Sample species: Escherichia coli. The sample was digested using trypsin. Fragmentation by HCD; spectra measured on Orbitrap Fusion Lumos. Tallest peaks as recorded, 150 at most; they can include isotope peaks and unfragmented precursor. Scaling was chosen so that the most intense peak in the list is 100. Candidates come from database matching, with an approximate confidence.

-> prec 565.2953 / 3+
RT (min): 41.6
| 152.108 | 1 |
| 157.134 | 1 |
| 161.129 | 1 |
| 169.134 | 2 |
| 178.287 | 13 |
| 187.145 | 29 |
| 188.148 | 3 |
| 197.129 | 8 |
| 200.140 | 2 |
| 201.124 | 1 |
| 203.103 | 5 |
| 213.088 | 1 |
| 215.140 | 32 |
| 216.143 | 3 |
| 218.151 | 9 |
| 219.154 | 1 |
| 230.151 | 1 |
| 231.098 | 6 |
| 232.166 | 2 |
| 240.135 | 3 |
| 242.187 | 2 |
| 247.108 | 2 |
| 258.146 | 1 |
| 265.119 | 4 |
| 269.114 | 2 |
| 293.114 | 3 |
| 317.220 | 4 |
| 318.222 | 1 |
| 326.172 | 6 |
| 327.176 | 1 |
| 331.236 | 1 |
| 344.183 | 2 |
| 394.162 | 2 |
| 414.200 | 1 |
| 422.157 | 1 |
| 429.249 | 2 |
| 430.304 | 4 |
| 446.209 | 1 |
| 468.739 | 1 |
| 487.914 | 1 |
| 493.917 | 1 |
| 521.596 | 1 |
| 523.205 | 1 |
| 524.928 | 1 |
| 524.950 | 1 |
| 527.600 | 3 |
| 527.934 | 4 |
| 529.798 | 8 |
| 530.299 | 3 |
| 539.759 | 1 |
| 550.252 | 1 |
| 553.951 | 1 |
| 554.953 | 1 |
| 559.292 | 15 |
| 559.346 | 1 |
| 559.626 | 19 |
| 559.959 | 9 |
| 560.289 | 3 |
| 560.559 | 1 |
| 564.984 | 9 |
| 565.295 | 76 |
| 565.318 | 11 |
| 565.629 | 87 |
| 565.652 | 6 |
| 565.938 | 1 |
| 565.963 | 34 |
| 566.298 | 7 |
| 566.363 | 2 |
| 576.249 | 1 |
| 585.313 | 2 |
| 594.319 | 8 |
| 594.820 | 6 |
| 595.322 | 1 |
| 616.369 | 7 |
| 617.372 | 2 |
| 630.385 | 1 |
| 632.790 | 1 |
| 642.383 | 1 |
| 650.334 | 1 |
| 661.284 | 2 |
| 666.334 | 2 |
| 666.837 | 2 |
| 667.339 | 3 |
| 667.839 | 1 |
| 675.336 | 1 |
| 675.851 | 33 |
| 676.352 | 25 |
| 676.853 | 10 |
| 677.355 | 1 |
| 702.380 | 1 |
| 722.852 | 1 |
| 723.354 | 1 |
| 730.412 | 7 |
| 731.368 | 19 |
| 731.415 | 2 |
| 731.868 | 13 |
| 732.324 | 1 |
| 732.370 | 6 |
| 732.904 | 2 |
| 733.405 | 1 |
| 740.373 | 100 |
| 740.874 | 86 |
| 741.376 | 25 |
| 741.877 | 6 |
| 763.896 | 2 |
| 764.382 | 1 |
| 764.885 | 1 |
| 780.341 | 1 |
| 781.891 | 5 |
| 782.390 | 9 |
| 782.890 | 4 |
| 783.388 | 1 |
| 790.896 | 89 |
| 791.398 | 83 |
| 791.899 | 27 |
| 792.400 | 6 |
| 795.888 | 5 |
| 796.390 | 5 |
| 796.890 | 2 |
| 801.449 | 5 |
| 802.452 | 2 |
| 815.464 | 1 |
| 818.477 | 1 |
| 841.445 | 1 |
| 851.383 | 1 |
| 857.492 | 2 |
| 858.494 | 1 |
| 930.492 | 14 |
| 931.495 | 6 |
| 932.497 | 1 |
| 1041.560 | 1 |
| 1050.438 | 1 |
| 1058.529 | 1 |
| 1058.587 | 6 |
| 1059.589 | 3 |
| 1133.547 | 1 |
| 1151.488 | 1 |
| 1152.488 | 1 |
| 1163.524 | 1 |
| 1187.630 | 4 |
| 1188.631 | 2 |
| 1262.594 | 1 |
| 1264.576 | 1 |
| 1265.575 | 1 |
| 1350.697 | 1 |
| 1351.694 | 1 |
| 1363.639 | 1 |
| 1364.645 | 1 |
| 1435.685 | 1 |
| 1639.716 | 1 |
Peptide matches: unassigned
Precursor neutral mass: 1692.864 Da